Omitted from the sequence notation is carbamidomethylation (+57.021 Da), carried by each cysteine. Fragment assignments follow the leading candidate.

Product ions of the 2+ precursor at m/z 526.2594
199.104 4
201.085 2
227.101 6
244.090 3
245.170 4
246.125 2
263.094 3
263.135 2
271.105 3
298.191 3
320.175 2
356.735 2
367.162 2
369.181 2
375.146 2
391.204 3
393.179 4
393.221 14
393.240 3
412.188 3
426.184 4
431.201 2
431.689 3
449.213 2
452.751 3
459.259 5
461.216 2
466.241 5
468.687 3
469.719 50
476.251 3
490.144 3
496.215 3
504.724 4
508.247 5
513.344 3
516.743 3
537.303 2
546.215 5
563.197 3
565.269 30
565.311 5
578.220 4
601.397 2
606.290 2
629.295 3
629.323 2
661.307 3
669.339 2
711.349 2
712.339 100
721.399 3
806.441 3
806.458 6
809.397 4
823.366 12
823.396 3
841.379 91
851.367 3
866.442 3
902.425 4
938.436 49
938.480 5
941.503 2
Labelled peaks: y3 at 393.221; y4 at 508.247; y5 at 565.269; y6 at 712.339; y7 at 841.379; y8 at 938.436; y8^2 at 469.719; y7-H2O at 823.366; y7-H2O^2 at 412.188; int PE at 227.101; int PEFGD at 546.215
Putative peptide: LPEFGDFAR [high, 99%]
Modified residues: none
Chemical formula: C49H70N12O14
Precursor error: -8.7 ppm
Backbone bonds with an ion: 6 of 8
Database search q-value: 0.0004
Species: Homo sapiens
Order taken from the database: F7-R9

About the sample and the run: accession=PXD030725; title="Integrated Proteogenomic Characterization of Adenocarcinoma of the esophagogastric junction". The sample originates from Homo sapiens. Experimental condition: material: esophagogastric junction tissue. The digest was prepared with trypsin. MS used: autoflex.